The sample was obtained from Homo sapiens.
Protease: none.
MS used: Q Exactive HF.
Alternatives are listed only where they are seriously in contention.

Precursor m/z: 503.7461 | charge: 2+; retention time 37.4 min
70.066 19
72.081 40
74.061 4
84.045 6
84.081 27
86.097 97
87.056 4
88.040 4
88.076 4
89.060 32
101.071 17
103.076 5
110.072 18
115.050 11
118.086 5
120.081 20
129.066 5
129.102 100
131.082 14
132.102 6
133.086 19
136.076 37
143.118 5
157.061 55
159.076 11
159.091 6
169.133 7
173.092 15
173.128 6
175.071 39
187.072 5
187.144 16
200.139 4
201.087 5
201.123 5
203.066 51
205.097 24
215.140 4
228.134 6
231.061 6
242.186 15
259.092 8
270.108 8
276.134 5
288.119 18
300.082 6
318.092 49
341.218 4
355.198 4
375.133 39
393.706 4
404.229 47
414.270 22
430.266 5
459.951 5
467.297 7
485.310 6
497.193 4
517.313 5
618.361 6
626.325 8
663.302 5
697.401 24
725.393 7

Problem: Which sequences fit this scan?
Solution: SDDATIKAW
Match confidence: firm

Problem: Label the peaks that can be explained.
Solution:
* 74.06 = imm(T)
* 84.08 = imm(K-NH3)
* 86.10 = imm(L/I)
* 88.04 = imm(D)
* 159.09 = imm(W)
* 175.07 = a2
* 203.07 = b2
* 205.10 = y1
* 270.11 = int(DAT-H2O)
* 276.13 = y2
* 288.12 = int(DAT)
* 300.08 = b3-H2O
* 318.09 = b3
* 393.71 = y7-H2O++
* 404.23 = y3
* 414.27 = int(ATIK)
* 517.31 = y4
* 618.36 = y5

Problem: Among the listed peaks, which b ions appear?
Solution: b2 and b3.